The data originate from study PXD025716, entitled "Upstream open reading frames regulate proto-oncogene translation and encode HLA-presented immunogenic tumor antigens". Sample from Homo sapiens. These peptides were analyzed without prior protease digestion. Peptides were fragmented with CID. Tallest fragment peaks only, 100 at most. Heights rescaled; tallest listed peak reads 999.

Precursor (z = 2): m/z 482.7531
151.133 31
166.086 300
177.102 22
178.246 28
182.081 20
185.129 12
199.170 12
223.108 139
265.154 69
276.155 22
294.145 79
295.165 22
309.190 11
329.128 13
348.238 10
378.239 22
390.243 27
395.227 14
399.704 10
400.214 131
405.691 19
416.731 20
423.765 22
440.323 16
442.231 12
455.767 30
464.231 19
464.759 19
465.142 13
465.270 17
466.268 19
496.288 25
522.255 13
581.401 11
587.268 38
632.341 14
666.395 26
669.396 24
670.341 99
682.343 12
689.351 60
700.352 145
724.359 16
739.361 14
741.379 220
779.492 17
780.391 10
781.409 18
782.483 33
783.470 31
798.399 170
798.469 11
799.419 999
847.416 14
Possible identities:
* ALTDEGLVF, probability 90%
* TPSSDVLVF, probability 5%
The fragments do not clearly separate these candidates.
Molecular formula: C44H69N9O15 | Monoisotopic mass: 963.4913 Da | Share of listed intensity explained: 50% | Organism: Homo sapiens | Neutral mass: 963.492 Da | Order not shown by the fragments: A1-L2, T3-G6
Ion assignments (best match):
166.086: y1
185.129: b2
265.154: y2
378.239: y3
587.268: b6
682.343: b7-H2O
700.352: b7
781.409: b8-H2O
799.419: b8